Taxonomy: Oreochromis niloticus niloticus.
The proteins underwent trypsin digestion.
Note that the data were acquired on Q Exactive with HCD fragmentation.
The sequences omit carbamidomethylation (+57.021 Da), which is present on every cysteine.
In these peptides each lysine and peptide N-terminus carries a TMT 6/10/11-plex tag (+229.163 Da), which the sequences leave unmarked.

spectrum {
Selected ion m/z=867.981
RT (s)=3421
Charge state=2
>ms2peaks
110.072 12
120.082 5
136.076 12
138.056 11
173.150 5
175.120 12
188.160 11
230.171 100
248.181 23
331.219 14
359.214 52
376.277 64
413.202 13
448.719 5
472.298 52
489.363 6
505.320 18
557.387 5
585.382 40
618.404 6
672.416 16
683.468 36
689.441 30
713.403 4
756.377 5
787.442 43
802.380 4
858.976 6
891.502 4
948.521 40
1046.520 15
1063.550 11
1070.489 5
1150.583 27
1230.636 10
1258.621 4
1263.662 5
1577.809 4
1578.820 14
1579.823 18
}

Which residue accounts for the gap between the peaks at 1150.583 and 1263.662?
A gap of 113.079 fits leucine or isoleucine (L/I), residue mass 113.084.

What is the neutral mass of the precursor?
In daltons, 1733.947, from (m/z − 1.00728) × 2.

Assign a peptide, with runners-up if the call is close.
ELISN[Deamidated]GSDALEK (0.99)

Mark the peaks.
intact tag 230.17; a1 331.22; b1 359.21; y1 376.28; b2 472.30; y2 505.32; a3 557.39; b3 585.38; y3 618.40; b4 672.42; y4 689.44; b5 787.44; parent-H2O++ 858.98; y6 891.50; y7 948.52; b8 1046.52; y8 1063.55; y9 1150.58; b10 1230.64; y10 1263.66

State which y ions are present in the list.
y1, y2, y3, y4, y6, y7, y8, y9 and y10.

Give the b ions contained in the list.
b1, b2, b3, b4, b5, b8 and b10.